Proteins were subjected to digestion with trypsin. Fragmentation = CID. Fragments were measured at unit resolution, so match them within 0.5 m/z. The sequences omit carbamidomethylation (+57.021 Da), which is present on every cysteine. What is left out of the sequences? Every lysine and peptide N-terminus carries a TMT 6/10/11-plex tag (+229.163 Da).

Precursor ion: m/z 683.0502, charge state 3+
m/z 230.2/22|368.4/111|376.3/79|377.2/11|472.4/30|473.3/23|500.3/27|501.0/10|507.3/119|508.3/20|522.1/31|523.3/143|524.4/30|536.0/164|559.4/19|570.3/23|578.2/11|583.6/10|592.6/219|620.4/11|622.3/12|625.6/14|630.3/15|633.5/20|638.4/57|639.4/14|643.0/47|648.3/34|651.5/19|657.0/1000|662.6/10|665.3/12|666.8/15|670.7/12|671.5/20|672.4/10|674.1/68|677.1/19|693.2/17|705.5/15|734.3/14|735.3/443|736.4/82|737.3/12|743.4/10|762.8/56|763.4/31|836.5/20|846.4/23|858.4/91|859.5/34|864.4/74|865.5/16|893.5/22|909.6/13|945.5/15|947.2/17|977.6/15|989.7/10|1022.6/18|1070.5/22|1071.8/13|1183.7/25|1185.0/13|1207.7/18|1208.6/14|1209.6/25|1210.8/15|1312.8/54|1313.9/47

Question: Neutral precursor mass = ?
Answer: The value is 2046.129 Da, the product of (m/z − 1.00728) and 3.

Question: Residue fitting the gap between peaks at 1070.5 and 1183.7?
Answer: Between the peaks lies a gap of 113.2, matching leucine or isoleucine (L/I), for which the residue mass is 113.1.

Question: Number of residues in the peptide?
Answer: It contains 14 residues.

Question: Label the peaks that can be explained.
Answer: y1 376.3 | y2 523.3 | y3 638.4 | y4 735.3 | y4²⁺ 368.4 | y5 864.4 | b7²⁺ 500.3 | b8 1070.5 | b8²⁺ 536.0 | b9 1183.7 | b9²⁺ 592.6 | b10 1312.8 | b10²⁺ 657.0 | b12²⁺ 762.8 | b13²⁺ 836.5 | y5-H2O 846.4 | y1 isotope 377.2 | y2 isotope 524.4 | y3 isotope 639.4 | y4 isotope 736.4 | y5 isotope 865.5 | b10 isotope 1313.9

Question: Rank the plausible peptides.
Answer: PRPAFSNALEPDFK
Match confidence: 0.99